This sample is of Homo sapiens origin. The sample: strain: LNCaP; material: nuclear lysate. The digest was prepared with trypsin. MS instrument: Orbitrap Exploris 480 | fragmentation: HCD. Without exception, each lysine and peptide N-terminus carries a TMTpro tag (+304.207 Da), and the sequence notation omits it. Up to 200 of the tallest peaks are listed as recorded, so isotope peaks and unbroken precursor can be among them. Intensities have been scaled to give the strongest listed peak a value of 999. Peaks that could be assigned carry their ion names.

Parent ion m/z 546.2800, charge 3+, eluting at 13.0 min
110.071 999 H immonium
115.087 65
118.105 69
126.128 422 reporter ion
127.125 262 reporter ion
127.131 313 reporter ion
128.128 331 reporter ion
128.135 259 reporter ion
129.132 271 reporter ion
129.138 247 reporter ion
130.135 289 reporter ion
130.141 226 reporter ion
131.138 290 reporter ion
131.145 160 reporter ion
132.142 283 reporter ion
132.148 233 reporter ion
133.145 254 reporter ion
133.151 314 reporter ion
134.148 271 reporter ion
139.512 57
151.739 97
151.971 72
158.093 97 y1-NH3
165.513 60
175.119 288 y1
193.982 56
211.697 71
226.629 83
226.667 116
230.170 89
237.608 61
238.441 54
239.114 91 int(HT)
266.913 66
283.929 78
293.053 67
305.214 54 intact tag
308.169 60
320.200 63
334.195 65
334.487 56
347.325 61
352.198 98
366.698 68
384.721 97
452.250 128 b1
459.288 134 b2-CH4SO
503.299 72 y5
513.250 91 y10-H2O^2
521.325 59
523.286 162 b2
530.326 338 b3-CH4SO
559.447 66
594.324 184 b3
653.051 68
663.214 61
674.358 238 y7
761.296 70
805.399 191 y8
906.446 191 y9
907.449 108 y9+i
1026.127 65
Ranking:
#1 M(ox)AAHTMGNATVGR	0.99
Modifications: oxidation on M1
Molecular formula: C60[13C]7H114N20[15N]2O21S2
Calculated mass: 1635.8146 Da
Precursor mass error: +2.2 ppm
Cleavages seen: 8 of 12
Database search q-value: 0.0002
Source protein: Lamina-associated polypeptide 2, isoform alpha (TMPO, P42166)
Protein positions: 638-650
Protein's organism: Homo sapiens
Precursor neutral mass: 1635.818 Da
Order not fixed by the main ion series: G7-N8, A9-G12